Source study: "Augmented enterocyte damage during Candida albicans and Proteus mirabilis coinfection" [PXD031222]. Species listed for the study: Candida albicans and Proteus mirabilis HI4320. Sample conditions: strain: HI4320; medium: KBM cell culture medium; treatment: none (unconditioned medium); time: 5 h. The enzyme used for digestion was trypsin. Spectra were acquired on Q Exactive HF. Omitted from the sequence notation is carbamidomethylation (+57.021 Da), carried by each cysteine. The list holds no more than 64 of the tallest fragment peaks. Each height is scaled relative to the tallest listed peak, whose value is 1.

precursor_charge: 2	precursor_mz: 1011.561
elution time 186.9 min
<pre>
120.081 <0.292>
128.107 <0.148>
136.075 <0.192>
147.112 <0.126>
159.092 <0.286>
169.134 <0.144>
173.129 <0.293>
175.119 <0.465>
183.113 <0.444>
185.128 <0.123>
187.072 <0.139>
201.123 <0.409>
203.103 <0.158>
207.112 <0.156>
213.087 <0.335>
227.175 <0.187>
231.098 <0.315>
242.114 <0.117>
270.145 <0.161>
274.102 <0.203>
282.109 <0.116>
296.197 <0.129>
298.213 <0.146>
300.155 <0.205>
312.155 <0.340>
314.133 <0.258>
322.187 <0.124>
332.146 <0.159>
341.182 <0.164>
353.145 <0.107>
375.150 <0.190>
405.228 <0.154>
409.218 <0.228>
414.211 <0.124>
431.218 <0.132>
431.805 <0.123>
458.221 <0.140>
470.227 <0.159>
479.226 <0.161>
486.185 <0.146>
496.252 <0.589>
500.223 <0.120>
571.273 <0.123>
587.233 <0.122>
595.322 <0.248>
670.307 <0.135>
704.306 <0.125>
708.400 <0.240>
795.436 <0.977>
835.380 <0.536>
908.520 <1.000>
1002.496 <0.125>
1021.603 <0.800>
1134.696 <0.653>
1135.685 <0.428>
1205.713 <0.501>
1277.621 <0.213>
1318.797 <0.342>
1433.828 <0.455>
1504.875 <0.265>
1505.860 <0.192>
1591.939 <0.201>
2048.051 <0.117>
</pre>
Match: VTETSADLALLLSLVSSFR
Reliability: firm
Formula: C90H152N22O30
Share of listed intensity explained: 70%
Backbone bonds with an ion: 16 of 18
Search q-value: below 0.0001
Protein match: DNA repair protein RadA (radA, B4EWX4)
Order not fixed by the main ion series: V1-T2, E3-T4
Peak annotations: 908.520 y8; 795.436 y7; 1021.603 y9; 1134.696 y10; 496.252 y4; 1205.713 y11; 175.119 y1; 1433.828 y13; 183.113 b2-H2O; 201.123 b2; 1318.797 y12; 312.155 b3-H2O; 213.087 int. TE-H2O; 231.098 int. TE; 173.129 a2; 120.081 imm(F); 1504.875 y14; 314.133 int. TET-H2O; 595.322 y5; 708.400 y6; 409.218 y3; 300.155 int. ADL; 274.102 int. SAD; 375.150 int. TSAD; 227.175 int. LL; 479.226 y4-NH3; 332.146 int. TET; 203.103 int. TE-CO; 298.213 int. LAL; 187.072 int. AD; 431.218 b4; 704.306 b7; 322.187 y2; 185.128 int. LA; 571.273 b6-H2O